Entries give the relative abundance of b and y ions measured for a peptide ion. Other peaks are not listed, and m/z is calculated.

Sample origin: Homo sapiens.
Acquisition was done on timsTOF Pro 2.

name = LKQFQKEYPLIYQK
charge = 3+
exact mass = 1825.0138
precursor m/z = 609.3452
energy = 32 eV
MZ	Int.	Annotation
242.19	13	b2
451.76	55	b7++
533.29	22	b8++
551.32	12	y4
591.33	62	y9++
655.36	51	y10++
728.90	41	y11++
776.43	79	b12++
792.92	100	y12++
856.97	28	y13++

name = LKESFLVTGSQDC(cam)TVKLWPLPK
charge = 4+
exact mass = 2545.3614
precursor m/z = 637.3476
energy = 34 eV
MZ	Int.	Annotation
242.19	37	b2
244.17	85	y2
357.25	44	y3
441.28	23	y7++
454.30	68	y4
541.34	20	y9++
605.33	100	b5
621.36	25	y10++
640.38	38	y5
678.87	48	y11++
718.41	23	b6
753.47	10	y6
786.42	9	y13++
814.93	43	y14++
817.48	9	b7
865.45	32	y15++
881.56	22	y7
914.98	46	y16++
971.53	37	y17++
1081.68	21	y9
1241.71	31	y10
1356.73	21	y11
1571.83	22	y13

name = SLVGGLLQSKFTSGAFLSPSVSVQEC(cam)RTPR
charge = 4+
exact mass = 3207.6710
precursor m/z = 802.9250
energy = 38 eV
MZ	Int.	Annotation
527.32	27	b6
566.78	45	y9++
616.31	12	y10++
616.36	27	b12++
688.38	49	b14++
708.36	40	y12++
723.90	100	b15++
751.87	55	y13++
808.41	26	y14++
818.39	44	y6
881.95	49	y15++
945.98	38	y17++
983.59	22	b10
1040.02	60	y19++
1113.55	23	y20++
1221.12	44	y22++

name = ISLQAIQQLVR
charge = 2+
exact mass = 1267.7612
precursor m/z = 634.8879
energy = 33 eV
MZ	Int.	Annotation
274.19	81	y2
387.27	65	y3
513.30	16	b5
515.33	56	y4
626.39	15	b6
643.39	69	y5
756.47	96	y6
827.51	72	y7
882.50	29	b8
955.57	100	y8
1068.65	50	y9
1155.68	15	y10

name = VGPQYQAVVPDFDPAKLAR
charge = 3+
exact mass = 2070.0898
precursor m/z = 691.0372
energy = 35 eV
MZ	Int.	Annotation
328.22	24	y6++
382.21	4	b4
459.26	12	y8++
487.34	11	y4
516.78	12	y9++
545.27	21	b5
558.37	7	y5
565.30	100	y10++
614.84	17	y11++
655.42	44	y6
673.33	11	b6
744.37	23	b7
770.45	5	y7
843.44	18	b8
845.45	5	y15++
917.52	16	y8
1032.55	26	y9
1129.60	12	y10
1154.58	9	b11
1228.67	28	y11
1327.74	12	y12
1398.77	4	y13

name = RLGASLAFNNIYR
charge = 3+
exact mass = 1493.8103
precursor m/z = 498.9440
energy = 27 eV
MZ	Int.	Annotation
327.21	35	b3
338.18	19	y2
398.25	35	b4
451.27	14	y3
465.76	19	b9++
485.28	44	b5
565.31	16	y4
598.37	37	b6
669.40	100	b7
679.35	33	y5
816.47	6	b8
826.42	24	y6

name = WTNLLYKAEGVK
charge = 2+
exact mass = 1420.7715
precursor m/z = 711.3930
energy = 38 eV
MZ	Int.	Annotation
402.18	100	b3
432.25	100	y4
631.38	67	y6
794.44	42	y7
1020.61	18	y9
1134.65	97	y10

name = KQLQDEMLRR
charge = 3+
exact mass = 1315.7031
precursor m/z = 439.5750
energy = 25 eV
MZ	Int.	Annotation
288.18	38	y4++
352.70	44	y5++
370.24	12	b3
410.21	23	y6++
474.24	35	y7++
530.78	100	y8++
571.80	11	b9++
594.81	36	y9++
704.39	6	y5
742.37	15	b6
819.41	23	y6
947.47	5	y7

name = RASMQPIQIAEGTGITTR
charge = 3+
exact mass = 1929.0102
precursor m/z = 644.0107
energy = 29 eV
MZ	Int.	Annotation
287.64	19	b5++
315.18	32	b3
336.17	24	b6++
377.21	60	y3
392.71	44	b7++
446.22	19	b4
453.24	43	y9++
456.74	71	b8++
490.30	9	y4
513.28	50	b9++
547.32	62	y5
548.80	40	b10++
574.28	100	b5
648.37	17	y6
671.33	35	b6
692.36	7	b13++
705.39	25	y7
784.41	44	b7
834.43	37	y8
887.46	43	y17++
905.47	29	y9
912.47	62	b8
1018.55	25	y10
1025.56	8	b9
1096.59	9	b10
1146.61	7	y11
1282.66	15	b12
1356.75	22	y13

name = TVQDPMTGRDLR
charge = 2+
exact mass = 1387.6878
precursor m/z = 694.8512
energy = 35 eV
MZ	Int.	Annotation
288.20	100	y2
403.23	58	y3
444.21	14	b4
541.26	69	b5
559.33	12	y4
1101.50	41	b10
1188.58	16	y10
1287.65	55	y11

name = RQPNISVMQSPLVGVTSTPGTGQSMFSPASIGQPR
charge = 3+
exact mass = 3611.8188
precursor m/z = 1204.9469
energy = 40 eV
MZ	Int.	Annotation
272.17	14	y2
400.23	29	y3
457.25	33	y4
570.34	37	y5
571.29	67	b10++
657.37	34	y6
725.90	52	b13++
754.41	15	b14++
795.45	29	b7
825.46	100	y8
859.42	79	y17++
912.49	32	y9
926.49	19	b8
948.50	58	b18++
1025.54	48	b20++
1054.55	32	b9
1059.56	32	y10
1131.56	33	y23++
1168.60	18	b23++
1190.60	32	y11
1238.63	15	b11
1277.63	34	y12
1277.64	48	b25++
1280.15	32	y26++
1344.18	29	y27++
1351.72	15	b12
1394.69	14	b27++
1405.69	32	y13
1409.70	15	y28++
1462.71	14	y14
1563.76	16	y15
1606.87	27	b15
1671.33	63	b33++

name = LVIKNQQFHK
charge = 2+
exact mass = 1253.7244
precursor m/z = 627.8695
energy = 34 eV
MZ	Int.	Annotation
284.17	48	y2
431.24	12	y3
559.30	45	y4
687.36	100	y5
801.40	47	y6
929.50	12	y7
1042.58	12	y8

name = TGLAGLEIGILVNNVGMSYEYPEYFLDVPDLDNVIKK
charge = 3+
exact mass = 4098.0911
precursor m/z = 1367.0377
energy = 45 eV
MZ	Int.	Annotation
513.30	34	b6
642.35	59	b7
755.43	62	b8
758.42	33	y13++
812.45	47	b9
925.54	16	b10
1038.62	36	b11
1041.59	16	y9
1137.69	14	b12
1224.10	51	y20++
1289.62	62	y21++
1318.14	33	y22++
1367.67	100	y23++
1368.77	33	y12
1481.71	47	y25++
1531.25	32	y26++

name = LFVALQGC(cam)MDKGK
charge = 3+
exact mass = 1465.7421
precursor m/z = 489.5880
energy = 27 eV
MZ	Int.	Annotation
261.16	70	b2
332.23	77	y3
360.23	15	b3
398.18	100	y7++
431.27	55	b4
447.26	30	y4
462.21	52	y8++
518.75	63	y9++
554.27	34	y10++
578.30	82	y5
603.80	55	y11++
677.34	47	y12++
795.35	14	y7
923.41	30	y8
1036.49	14	y9
1107.53	51	y10